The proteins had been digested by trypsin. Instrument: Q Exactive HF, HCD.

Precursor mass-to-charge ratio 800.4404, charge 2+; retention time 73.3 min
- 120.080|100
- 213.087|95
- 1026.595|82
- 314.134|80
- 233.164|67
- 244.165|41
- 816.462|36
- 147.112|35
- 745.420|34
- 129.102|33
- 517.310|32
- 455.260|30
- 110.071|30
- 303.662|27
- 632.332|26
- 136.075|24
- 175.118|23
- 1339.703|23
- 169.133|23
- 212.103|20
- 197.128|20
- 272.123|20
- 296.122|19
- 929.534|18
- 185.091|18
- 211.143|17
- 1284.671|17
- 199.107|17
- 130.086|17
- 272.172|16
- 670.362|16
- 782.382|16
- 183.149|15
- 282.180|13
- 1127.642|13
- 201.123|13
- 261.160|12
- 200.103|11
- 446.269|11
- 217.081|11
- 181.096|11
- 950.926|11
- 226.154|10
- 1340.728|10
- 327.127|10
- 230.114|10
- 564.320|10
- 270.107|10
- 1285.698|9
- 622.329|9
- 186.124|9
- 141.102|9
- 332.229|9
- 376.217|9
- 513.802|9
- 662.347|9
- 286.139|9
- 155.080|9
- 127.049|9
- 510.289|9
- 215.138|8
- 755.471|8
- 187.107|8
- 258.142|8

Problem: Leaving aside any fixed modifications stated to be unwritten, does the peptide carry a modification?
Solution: Yes, report carbamidomethylation on K13.

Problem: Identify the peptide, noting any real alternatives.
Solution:
1. LFPDTPLALDANK(cam)K - 0.90

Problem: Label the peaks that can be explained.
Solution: 120.08 (Imm-F); 1026.60 (y9); 314.13 (internal PDT); 233.16 (a2); 816.46 (y7); 147.11 (y1); 745.42 (y6); 129.10 (y1-18); 517.31 (y4); 632.33 (y5); 1339.70 (y12); 296.12 (internal PDT-18); 929.53 (y8); 130.09 (y1-17); 670.36 (y12^2); 282.18 (internal PLA); 1127.64 (y10); 261.16 (b2); 446.27 (y3); 564.32 (y10^2); 332.23 (y2); 513.80 (y9^2); 510.29 (internal PLALD)

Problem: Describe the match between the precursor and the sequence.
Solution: We calculate m/z 800.4407, so the error is -0.4 ppm.

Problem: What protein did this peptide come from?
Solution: Interleukin enhancer-binding factor 3 (ILF3, Q12906, Homo sapiens), residues 588 to 601.

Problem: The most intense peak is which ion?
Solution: m/z 120.080 is Imm-F: the immonium ion of phenylalanine.

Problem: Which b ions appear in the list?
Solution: b2.